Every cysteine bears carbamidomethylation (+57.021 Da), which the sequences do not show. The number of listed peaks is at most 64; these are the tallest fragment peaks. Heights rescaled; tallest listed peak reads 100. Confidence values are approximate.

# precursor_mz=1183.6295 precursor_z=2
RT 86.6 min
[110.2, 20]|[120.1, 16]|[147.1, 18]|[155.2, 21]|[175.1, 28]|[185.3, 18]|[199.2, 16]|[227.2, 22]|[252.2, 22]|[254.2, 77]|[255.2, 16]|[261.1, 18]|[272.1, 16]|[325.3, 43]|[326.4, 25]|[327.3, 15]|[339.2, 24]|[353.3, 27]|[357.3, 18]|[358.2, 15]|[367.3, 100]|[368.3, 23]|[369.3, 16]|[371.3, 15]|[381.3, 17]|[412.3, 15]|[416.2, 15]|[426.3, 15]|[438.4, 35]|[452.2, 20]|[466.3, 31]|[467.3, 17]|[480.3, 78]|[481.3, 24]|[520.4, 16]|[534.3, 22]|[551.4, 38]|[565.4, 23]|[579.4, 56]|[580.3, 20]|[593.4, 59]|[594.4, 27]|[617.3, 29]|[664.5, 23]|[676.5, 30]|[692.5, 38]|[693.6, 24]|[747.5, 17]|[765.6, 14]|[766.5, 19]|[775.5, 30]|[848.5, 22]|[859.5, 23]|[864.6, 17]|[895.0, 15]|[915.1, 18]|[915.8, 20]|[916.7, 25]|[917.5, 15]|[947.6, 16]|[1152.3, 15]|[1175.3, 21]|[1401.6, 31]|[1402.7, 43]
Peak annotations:
  120.1 imm. F
  175.1 y1
  254.2 b3
  353.3 b4
  438.4 a5
  466.3 b5
  551.4 a6
  579.4 b6
  580.3 b6+i
  617.3 y5
  664.5 a7
  692.5 b7
  765.6 a8
  775.5 b8-H2O
  859.5 y7-H2O
  864.6 b9
  947.6 b10-H2O
  1401.6 y12
Shortlist:
1. VPGVLLLTATPEQLGMESHFAR (0.90)
Elemental formula: C106H172N28O31S
Theoretical neutral mass: 2365.2464 Da
Precursor error: -0.8 ppm
Share of listed intensity explained: 33%
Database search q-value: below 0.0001
Precursor neutral mass: 2365.244 Da
Residues the ladder does not order: V1-G3, T8-A9, P11-E17, S18-A21

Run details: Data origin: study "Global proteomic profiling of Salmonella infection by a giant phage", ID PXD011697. Organism(s): Salmonella phage SPN3US. Sample details: material: cells; medium: M9CA medium with glucose. Cleaved with trypsin. MS used: Orbitrap Fusion Lumos. Low-resolution MS/MS; allow 0.5 m/z on fragment masses.